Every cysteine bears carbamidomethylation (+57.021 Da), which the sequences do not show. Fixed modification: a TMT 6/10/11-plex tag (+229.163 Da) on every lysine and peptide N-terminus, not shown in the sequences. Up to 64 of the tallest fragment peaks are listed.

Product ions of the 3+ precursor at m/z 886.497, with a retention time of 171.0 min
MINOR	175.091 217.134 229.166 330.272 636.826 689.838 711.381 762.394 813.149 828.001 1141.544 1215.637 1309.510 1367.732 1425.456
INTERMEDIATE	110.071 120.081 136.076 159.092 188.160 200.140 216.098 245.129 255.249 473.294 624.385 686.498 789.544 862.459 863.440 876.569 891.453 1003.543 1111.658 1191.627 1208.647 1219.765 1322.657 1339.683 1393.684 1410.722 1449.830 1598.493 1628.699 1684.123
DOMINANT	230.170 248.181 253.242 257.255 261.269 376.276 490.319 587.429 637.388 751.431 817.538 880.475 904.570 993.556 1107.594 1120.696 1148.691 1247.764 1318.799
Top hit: KVMSPFVAMTNIENFNK
Probability: 99%
Share of listed intensity explained: 61%
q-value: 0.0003
Observed mass: 2656.469 Da
Residues whose order the peaks leave open: P5-F6
Fragment annotation: 376.276 = y1 +K | 490.319 = y2 +N | 637.388 = y3 +F | 751.431 = y4 +N | 880.475 = y5 +E | 993.556 = y6 +I | 1107.594 = y7 +N | 1208.647 = y8 +T | 1339.683 = y9 +M | 1410.722 = y10 +A | 587.429 = b1 +K | 686.498 = b2 +V | 817.538 = b3 +M | 904.570 = b4 +S | 1148.691 = b6 +PF | 1247.764 = b7 +V | 624.385 = b7++ | 1318.799 = b8 +A | 1449.830 = b9 +M | 473.294 = y2-NH3 | 862.459 = y5-H2O | 863.440 = y5-NH3 | 1191.627 = y8-NH3 | 1322.657 = y9-NH3 | 789.544 = a3 | 876.569 = a4 | 1120.696 = a6 | 1219.765 = a7 | 216.098 = internal-TN | 217.134 = internal-PF-CO | 245.129 = internal-PF | 120.081 = immonium F | 230.170 = cleaved tag

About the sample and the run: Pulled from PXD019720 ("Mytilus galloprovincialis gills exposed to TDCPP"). Source organism: Mytilus galloprovincialis. Conditions of this sample: run type: fraction series; material: gills; mixed conditions: control, solvent control (acetone) and TDCPP 10 µg/L at 7 and 28 days; extract: high pH reversed-phase peptide fraction; fraction: fraction 8. The peptides result from digestion with trypsin. Measured on LTQ Orbitrap Elite.